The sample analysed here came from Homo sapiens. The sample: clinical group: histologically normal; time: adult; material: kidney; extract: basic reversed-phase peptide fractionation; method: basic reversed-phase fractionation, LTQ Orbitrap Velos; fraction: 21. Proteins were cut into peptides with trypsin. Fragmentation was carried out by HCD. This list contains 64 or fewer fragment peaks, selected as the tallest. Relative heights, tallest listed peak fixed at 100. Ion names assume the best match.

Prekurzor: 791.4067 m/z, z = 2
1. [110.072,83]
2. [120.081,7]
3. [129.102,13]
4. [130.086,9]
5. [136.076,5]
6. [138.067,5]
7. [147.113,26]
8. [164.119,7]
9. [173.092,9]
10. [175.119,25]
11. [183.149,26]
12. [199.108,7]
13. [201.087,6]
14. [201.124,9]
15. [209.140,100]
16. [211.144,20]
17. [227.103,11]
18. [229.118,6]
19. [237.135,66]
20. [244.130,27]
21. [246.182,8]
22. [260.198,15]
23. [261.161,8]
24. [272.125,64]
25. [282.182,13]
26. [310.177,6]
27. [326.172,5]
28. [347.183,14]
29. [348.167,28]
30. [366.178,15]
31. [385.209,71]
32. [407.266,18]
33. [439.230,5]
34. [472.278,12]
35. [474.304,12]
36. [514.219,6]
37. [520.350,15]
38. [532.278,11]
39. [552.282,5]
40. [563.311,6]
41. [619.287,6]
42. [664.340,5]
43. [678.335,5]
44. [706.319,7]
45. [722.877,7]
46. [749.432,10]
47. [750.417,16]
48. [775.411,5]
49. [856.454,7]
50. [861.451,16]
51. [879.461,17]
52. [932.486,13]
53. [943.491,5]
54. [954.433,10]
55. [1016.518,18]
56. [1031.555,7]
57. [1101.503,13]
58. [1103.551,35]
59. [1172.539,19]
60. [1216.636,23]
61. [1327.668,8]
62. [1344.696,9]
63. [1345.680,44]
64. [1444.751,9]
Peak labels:
110.072 H immonium
120.081 F immonium
175.119 y1
201.124 LS internal
209.140 a2
229.118 VQ[Deamidated] internal
237.135 b2
348.167 b3-H2O
366.178 b3
474.304 y4
552.282 y9^2+
664.340 y11-H2O^2+
722.877 y12^2+
750.417 y6
861.451 y7-H2O
879.461 y7
1016.518 y8
1103.551 y9
1216.636 y10
1327.668 y11-H2O
1345.680 y11
1444.751 y12
Putative peptide: HVQ[Deamidated]LSHEFESLVR - confident
Elemental formula: C70H108N20O22
Calculated monoisotopic mass: 1580.7947 Da
Precursor error: +2.6 ppm
Explained intensity: 49%
Protein match: Aromatic-L-amino-acid decarboxylase (DDC, P20711)
Position in protein: 381-393
Organism: Homo sapiens
Precursor neutral mass: 1580.799 Da
Residues whose order the peaks leave open: F8-E9, S10-V12